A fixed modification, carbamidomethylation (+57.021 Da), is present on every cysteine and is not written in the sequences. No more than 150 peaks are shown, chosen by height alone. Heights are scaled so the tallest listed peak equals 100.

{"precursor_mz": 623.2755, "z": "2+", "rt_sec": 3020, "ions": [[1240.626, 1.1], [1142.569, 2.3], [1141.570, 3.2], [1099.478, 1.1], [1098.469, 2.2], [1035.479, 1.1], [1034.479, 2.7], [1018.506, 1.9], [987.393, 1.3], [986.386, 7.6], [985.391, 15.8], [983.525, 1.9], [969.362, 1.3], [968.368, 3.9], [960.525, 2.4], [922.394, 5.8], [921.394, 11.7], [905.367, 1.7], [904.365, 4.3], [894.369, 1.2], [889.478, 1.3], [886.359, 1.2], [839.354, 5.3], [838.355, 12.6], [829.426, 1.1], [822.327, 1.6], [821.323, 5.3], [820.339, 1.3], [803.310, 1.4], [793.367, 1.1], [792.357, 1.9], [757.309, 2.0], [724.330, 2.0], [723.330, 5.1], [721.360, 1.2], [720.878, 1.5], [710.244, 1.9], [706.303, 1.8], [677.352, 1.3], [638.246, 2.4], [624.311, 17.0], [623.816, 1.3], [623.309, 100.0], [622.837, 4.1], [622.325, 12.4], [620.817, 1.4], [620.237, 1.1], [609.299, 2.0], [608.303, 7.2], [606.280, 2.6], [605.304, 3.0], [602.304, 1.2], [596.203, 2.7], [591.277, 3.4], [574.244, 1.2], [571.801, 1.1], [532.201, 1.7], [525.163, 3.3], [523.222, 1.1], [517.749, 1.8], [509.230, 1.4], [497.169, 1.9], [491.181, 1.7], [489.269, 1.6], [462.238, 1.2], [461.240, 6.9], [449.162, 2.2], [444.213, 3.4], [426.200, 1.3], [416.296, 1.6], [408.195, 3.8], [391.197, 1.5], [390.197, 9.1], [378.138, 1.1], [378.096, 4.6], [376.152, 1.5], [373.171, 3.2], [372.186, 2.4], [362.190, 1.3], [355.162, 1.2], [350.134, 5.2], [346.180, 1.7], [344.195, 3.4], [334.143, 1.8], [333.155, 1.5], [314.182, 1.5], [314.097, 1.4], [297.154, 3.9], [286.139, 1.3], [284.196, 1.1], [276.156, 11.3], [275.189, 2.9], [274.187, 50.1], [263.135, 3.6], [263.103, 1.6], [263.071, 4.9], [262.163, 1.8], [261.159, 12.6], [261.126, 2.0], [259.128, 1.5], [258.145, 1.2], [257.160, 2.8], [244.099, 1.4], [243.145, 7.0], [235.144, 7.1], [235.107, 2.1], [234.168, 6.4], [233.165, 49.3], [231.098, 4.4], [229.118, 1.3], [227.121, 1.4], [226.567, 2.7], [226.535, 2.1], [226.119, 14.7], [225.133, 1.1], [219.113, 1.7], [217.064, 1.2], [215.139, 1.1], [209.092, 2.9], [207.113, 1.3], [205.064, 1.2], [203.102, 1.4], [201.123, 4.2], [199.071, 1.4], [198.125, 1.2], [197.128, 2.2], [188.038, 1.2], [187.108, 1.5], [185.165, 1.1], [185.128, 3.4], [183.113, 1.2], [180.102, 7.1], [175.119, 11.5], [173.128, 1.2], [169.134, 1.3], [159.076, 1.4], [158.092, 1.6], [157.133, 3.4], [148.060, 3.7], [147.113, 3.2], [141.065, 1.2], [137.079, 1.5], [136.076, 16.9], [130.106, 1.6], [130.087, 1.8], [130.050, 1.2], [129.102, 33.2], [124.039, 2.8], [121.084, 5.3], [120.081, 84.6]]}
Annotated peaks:
- y1 +E, 148.06
- y2 +K, 276.16
- y3 +N, 390.20
- y5 +FA, 608.30
- y6 +D, 723.33
- y7 +D, 838.36
- y8 +M[Oxidation], 985.39
- y9 +L, 1098.47
- b2 +FL, 261.16
- b3 +M[Oxidation], 408.20
- b4 +D, 523.22
- b5 +D, 638.25
- y1-H2O, 130.05
- y2-H2O, 258.15
- y2-NH3, 259.13
- y3-H2O, 372.19
- y3-NH3, 373.17
- y5-NH3, 591.28
- y6-NH3, 706.30
- y7-H2O, 820.34
- y7-NH3, 821.32
- y8-CH4SO, 921.39
- y8-NH3, 968.37
- y9-CH4SO, 1034.48
- b3-CH4SO, 344.20
- b5-H2O, 620.24
- b7-CH4SO, 792.36
- a2, 233.17
- int(FA), 219.11
- int(DF-CO), 235.11
- int(NK), 243.15
- int(LM[Oxidation]), 261.13
- int(M[Oxidation]D), 263.07
- int(DF), 263.10
- int(ANK), 314.18
- int(FAN), 333.16
- int(LM[Oxidation]D), 376.15
- int(M[Oxidation]DD), 378.10
- int(LM[Oxidation]DD), 491.18
- int(M[Oxidation]DDF), 525.16
- F immonium, 120.08
- F immonium isotope, 121.08
- a2 isotope, 234.17
- b2 isotope, 262.16
- y3 isotope, 391.20
- y6 isotope, 724.33
- y7-NH3 isotope, 822.33
- y7 isotope, 839.35
- y8-CH4SO isotope, 922.39
- y8 isotope, 986.39
- y8 2nd isotope, 987.39
- y9-CH4SO isotope, 1035.48
- y9 isotope, 1099.48
Peptide matches:
- FLM[Oxidation]DDFANKE, 0.99
Calculated mass: 1244.5383 Da
Matched intensity: 44%
Bond coverage: 8 of 9
From protein: Chemotaxis signal transduction protein (Ferpe_1035, H9UCA0)
Position in protein: 81-90
Species: Fervidobacterium pennivorans
Observed mass: 1244.536 Da
Specificity: one end was not made by the enzyme
Stretches of unproven order: F6-A7

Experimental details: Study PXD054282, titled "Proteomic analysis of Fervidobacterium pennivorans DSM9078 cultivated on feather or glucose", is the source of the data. Species of origin: Fervidobacterium pennivorans DSM 9078. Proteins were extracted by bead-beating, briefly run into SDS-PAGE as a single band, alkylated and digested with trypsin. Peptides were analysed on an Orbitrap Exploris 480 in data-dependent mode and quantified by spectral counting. Enzymatic digestion was performed using trypsin. Instrument of acquisition: Orbitrap Exploris 480.